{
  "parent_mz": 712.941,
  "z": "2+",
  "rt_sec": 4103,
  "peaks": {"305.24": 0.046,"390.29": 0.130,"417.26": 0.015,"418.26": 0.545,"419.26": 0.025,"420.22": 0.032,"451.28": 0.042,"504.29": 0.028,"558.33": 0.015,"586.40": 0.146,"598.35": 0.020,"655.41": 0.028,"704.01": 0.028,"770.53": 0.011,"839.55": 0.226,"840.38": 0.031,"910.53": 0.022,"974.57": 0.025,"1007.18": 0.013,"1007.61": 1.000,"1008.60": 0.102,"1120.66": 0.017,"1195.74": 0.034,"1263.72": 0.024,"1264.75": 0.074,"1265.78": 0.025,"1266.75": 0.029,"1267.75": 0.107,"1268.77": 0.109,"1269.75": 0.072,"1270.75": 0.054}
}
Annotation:
mz,ion
1007.61,y7
418.26,b1
839.55,y5
586.40,b3
390.29,a1
1008.60,y7+i
451.28,y1
420.22,y5^2
840.38,y5+i
704.01,precursor-H2O^2
504.29,y7^2
655.41,y3
419.26,b1+i
974.57,b7
910.53,y6
598.35,y2
558.33,a3
770.53,b5
Candidates, best first:
#1 [+304.2071]-LPAPSGFK[+304.2071] [99%]
Share of listed intensity explained: 80% | Cleavages seen: 6 of 7 | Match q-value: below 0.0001 | Protein: Probable cytosol aminopeptidase (pepA, A0A291Q6F0) | Organism: Streptomyces formicae | Observed mass: 1423.867 Da

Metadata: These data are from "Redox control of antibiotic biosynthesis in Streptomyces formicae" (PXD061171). Organism of origin: Streptomyces formicae. The enzyme used for digestion was trypsin. Setup: Orbitrap Eclipse, CID. Fragment tolerance: 0.5 m/z.